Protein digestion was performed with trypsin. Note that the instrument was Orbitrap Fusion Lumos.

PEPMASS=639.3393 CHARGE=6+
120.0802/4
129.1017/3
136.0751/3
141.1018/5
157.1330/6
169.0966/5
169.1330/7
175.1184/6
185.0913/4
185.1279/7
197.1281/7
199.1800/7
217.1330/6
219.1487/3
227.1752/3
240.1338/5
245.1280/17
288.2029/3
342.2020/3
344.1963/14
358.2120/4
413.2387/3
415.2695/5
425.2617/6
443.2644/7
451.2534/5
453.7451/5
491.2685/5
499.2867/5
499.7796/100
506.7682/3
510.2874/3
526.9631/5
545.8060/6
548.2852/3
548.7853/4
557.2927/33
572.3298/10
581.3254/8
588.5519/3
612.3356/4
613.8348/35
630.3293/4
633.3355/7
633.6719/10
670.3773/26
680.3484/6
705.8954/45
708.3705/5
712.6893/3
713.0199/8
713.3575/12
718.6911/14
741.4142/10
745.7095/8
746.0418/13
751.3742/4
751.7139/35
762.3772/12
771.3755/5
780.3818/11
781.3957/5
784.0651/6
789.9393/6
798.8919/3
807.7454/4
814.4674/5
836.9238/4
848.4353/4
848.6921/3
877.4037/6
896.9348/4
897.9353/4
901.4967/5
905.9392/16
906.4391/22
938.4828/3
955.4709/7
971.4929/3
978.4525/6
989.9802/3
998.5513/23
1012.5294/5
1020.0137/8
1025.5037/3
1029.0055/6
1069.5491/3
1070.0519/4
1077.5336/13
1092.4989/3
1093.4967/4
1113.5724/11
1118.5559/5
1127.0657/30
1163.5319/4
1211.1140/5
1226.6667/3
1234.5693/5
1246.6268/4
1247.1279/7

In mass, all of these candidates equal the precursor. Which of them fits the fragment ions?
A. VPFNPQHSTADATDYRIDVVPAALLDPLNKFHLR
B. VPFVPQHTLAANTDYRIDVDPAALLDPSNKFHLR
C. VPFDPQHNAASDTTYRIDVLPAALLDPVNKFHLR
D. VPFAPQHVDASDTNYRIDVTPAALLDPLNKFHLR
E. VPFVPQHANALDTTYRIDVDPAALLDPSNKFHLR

The answer is B, VPFVPQHTLAANTDYRIDVDPAALLDPSNKFHLR. Matched ions (b and y): 8 for A, 34 for B, 7 for C, 8 for D and 30 for E.

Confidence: 0.99
Fragment assignments: 120.0802 -> immonium F, 136.0751 -> immonium Y, 141.1018 -> int PA-CO, 157.1330 -> int LA-CO, 169.0966 -> int PA, 169.1330 -> a2, 175.1184 -> y1, 185.0913 -> int PS, 185.1279 -> int LA, 197.1281 -> b2, 199.1800 -> int LL-CO, 217.1330 -> int PF-CO, 227.1752 -> int LL, 240.1338 -> int PAA, 245.1280 -> int PF, 288.2029 -> y2, 342.2020 -> y5-NH3²⁺, 344.1963 -> b3, 413.2387 -> int ALLD, 415.2695 -> a4, 425.2617 -> y3, 443.2644 -> b4, 451.2534 -> y7²⁺, 453.7451 -> b8²⁺, 491.2685 -> y8-NH3²⁺, 499.7796 -> y8²⁺, 510.2874 -> b9²⁺, 526.9631 -> y14³⁺, 545.8060 -> b10²⁺, 548.2852 -> y9-H2O²⁺, 548.7853 -> y9-NH3²⁺, 557.2927 -> y9²⁺, 572.3298 -> y4, 581.3254 -> b11²⁺, 613.8348 -> y10²⁺, 670.3773 -> y11²⁺, 680.3484 -> b18³⁺, 705.8954 -> y12²⁺, 741.4142 -> y13²⁺, 751.7139 -> b20³⁺, 784.0651 -> b21³⁺, 789.9393 -> y14²⁺, 807.7454 -> b22³⁺, 814.4674 -> y6, 901.4967 -> y7, 998.5513 -> y8, 1020.0137 -> b18²⁺, 1069.5491 -> b19²⁺, 1070.0519 -> b19²⁺ iso1, 1113.5724 -> y9, 1118.5559 -> b20-NH3²⁺, 1127.0657 -> b20²⁺, 1211.1140 -> b22²⁺, 1226.6667 -> y10, 1246.6268 -> b23²⁺, 1247.1279 -> b23²⁺ iso1